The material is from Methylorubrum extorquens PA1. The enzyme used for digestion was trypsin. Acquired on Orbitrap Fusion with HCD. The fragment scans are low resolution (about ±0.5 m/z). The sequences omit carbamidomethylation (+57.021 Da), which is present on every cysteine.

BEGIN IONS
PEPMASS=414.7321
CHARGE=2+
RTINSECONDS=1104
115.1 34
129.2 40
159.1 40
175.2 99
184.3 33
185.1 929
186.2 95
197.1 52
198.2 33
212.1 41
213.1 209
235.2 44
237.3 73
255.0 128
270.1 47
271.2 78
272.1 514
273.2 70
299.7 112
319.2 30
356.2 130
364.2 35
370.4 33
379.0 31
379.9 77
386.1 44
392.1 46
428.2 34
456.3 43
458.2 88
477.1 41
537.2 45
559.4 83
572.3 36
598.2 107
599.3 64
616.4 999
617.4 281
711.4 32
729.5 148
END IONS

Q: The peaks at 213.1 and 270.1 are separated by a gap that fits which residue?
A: The observed gap, 57.0, agrees with the residue mass of glycine (G), 57.0.

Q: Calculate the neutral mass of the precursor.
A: Taking the proton mass 1.00728 off the m/z and then multiplying by 2 gives 827.450 Da.

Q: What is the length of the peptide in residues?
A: Length: 8 residues.

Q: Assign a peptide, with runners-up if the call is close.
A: VLGTGEPR
Match probability: 0.99

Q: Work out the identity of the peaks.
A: 175.2 (y1), 185.1 (a2), 213.1 (b2), 255.0 (y2-NH3), 270.1 (b3), 272.1 (y2), 299.7 (y6-H2O++), 356.2 (y7-H2O++), 428.2 (b5), 458.2 (y4), 559.4 (y5), 598.2 (y6-H2O), 616.4 (y6), 617.4 (y6 isotope), 711.4 (y7-H2O), 729.5 (y7)

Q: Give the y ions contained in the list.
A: y1, y2, y4, y5, y6 and y7.

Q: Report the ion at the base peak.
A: The peak at m/z 616.4 is the ion y6, which here means the last 6 residues (GTGEPR), charge 1+.